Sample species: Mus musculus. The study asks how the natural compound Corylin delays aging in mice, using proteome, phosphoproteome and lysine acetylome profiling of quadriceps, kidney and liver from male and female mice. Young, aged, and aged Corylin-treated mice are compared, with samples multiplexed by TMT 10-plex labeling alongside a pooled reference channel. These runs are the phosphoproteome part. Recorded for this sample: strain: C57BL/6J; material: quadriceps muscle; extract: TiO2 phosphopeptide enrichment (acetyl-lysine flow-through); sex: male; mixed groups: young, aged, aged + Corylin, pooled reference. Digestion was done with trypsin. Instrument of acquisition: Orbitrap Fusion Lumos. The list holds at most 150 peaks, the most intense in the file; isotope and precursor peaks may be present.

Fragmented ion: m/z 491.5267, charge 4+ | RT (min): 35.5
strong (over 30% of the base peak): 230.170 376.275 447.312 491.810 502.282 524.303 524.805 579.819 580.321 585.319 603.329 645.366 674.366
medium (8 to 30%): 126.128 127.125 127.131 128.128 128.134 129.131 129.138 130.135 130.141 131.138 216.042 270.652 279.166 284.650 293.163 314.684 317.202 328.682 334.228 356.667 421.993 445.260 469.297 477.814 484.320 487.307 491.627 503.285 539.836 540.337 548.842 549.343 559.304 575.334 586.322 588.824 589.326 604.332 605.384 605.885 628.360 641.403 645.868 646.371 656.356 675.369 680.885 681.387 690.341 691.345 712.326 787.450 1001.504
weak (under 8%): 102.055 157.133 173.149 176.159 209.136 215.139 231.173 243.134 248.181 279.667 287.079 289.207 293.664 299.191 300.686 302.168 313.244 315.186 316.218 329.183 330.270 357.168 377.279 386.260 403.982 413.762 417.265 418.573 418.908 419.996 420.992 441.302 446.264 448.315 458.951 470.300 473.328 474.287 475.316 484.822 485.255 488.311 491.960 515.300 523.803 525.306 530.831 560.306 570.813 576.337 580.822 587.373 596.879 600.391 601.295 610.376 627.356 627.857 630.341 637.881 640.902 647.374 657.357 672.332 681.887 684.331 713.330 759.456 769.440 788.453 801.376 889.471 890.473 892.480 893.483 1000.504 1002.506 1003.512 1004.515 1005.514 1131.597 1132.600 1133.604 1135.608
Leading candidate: [TMT6plex]-SQGTALEK[TMT6plex]Y[Phospho]AK[TMT6plex] (confidence 0.99)
Monoisotopic mass: 1962.0796 Da
Explained intensity: 69%
Bond coverage: 10 of 10
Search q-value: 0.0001
From protein: Malate dehydrogenase, cytoplasmic (Mdh1, P14152)
Residues: 111-121
Organism: Mus musculus
Observed mass: 1962.078 Da
Stretches of unproven order: none
Ions assigned: y5-H2O++ (579.819), b5+ (674.366), cleaved tag (230.170), y4++ (524.303), y1+ (376.275), y5-H2O++ iso1 (580.321), b4+ (603.329), b3+ (502.282), b4-H2O+ (585.319), y6++ (645.366), y2+ (447.312), y4++ iso1 (524.805), y6++ iso1 (645.868), y5++ (588.824), reporter (128.128), reporter (129.131), b2+ (445.260), imm(Y(ph)) (216.042), reporter (130.141), y3+ (690.341), b5+ iso1 (675.369), y7++ (680.885), b5-H2O+ (656.356), reporter (131.138), a5+ (646.371), reporter (126.128), a4+ (575.334), reporter (127.131), int(EK[TMT6plex]) (487.307), reporter (128.134), reporter (130.135), reporter (127.125), y5++ iso1 (589.326), y7++ iso1 (681.387), reporter (129.138), b1+ (317.202), b4+ iso1 (604.332), int(EK[TMT6plex]-H2O) (469.297), b6+ (787.450), b4-H2O+ iso1 (586.322), y3+ iso1 (691.345), b3+ iso1 (503.285), int(LEK[TMT6plex]) (600.391), y2+ iso1 (448.315), y1+ iso1 (377.279), b5-H2O+ iso1 (657.357), y5-H2O++ iso2 (580.822), int(LE-CO) (215.139), a5+ iso1 (647.374), b3-NH3+ (485.255), imm(E) (102.055), cleaved tag iso1 (231.173), int(LE) (243.134), b6+ iso1 (788.453), int(EK[TMT6plex]-H2O) iso1 (470.300), a4+ iso1 (576.337), int(EK[TMT6plex]) iso1 (488.311), b2+ iso1 (446.264), b6-H2O+ (769.440), a3+ (474.287), int(K[TMT6plex]Y[Phospho]) (601.295), y4++ iso2 (525.306), a2+ (417.265), y7++ iso2 (681.887), a6+ (759.456), y3-H2O+ (672.332), a1+ (289.207), int(EK[TMT6plex]Y[Phospho]A) (801.376)